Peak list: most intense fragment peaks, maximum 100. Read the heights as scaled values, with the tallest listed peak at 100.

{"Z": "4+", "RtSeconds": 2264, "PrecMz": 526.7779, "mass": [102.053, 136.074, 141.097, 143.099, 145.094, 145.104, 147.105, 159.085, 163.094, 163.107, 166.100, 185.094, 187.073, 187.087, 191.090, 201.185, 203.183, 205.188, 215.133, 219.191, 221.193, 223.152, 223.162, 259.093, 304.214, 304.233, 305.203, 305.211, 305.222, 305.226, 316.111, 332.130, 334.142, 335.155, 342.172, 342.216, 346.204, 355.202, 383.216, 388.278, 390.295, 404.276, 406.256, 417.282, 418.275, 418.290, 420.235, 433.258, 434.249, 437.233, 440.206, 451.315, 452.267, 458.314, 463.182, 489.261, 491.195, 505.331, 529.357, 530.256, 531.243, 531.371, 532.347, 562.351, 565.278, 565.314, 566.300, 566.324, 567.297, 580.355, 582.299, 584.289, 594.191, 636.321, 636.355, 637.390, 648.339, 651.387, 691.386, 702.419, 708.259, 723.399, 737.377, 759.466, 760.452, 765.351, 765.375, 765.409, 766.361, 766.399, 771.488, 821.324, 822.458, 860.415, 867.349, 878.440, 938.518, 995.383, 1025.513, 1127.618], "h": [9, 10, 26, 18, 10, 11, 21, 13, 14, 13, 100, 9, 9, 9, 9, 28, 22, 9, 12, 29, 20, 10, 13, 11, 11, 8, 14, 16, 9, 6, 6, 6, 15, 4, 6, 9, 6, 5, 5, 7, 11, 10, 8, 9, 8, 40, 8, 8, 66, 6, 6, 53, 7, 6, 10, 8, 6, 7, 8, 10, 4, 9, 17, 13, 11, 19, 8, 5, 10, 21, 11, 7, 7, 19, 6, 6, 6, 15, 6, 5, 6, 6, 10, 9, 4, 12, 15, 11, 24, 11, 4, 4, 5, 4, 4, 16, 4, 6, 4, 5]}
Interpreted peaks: 102.053 (Imm-E), 406.256 (a1+), 434.249 (b1+), 451.315 (y1+), 562.351 (y2-H2O+), 565.278 (b2+), 580.355 (y2+), 636.321 (b3+), 651.387 (y3+), 765.375 (b4+), 878.440 (b5+), 1025.513 (b6+)
ID: (+304.21)-EMAEIFGEEIAEK(+304.21) (confidence 99%)
Modified residues: an iTRAQ 8-plex tag on the N-terminus and an iTRAQ 8-plex tag on K13
Molecular formula: C79[13C]14H150N20[15N]2O30S
Error: -9.2 ppm
Matched intensity: 20%
Bonds covered: 9 of 12
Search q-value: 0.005
Source protein: RNA-binding protein (TEU_00170, A0A097QQW3)
Order taken from the database: G7-I10

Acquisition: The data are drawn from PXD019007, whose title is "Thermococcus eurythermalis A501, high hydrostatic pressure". organism=Thermococcus eurythermalis. Quantitative proteomics of the hyperthermophilic, piezophilic archaeon Thermococcus eurythermalis A501 under extreme stresses, here high hydrostatic pressure. Cells grown at 40 MPa (at 85°C and 95°C) were compared with the optimal condition (85°C, pH 7, 2.3% NaCl, 10 MPa), using quadruplicate cultures and 8-plex iTRAQ labelling. The sample: strain: A501; material: cells; medium: Thermococcales rich medium; genome: CP008887-CP008888. The peptides result from digestion with trypsin. Source instrument: TripleTOF 5600.